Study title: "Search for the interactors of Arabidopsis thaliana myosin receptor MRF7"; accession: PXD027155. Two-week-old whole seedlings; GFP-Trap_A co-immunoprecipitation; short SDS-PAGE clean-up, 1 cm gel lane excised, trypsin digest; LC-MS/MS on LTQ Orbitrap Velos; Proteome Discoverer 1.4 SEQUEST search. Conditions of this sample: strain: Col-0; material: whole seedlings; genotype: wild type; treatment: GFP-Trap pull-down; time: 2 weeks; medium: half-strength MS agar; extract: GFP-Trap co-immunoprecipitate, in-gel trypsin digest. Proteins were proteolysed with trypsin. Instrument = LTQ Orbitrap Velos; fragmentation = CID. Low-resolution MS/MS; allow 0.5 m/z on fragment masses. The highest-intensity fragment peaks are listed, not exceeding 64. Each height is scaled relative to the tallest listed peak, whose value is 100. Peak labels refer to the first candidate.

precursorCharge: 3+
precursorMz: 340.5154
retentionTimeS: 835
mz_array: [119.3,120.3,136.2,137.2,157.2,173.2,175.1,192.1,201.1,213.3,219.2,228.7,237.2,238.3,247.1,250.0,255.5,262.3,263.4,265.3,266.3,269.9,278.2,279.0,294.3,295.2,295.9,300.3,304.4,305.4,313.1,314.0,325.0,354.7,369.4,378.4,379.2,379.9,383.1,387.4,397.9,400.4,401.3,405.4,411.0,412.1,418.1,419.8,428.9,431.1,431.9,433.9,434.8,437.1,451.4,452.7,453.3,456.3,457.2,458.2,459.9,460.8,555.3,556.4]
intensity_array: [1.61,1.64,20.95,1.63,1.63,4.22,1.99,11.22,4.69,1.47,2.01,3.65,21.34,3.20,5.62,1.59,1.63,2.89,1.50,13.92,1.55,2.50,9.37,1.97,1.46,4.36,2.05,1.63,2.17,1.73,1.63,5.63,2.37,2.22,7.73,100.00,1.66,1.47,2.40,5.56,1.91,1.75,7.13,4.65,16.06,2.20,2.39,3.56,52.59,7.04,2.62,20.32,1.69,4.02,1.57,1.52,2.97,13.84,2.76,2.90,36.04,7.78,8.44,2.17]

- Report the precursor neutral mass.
  The value is 1018.524 Da, the product of (m/z − 1.00728) and 3.

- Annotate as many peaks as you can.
  y2+ +SR	262.3
y4+ +GH	456.3
y4++	228.7
y5+ +V	555.3
y5++	278.2
y7++ +SL	378.4
y8++ +T	428.9
b2+ +YT	265.3
a2+	237.2
immonium Y	136.2
y4+ isotope	457.2
y5+ isotope	556.4

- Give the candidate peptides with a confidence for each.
  * YTSLVGHSR	0.98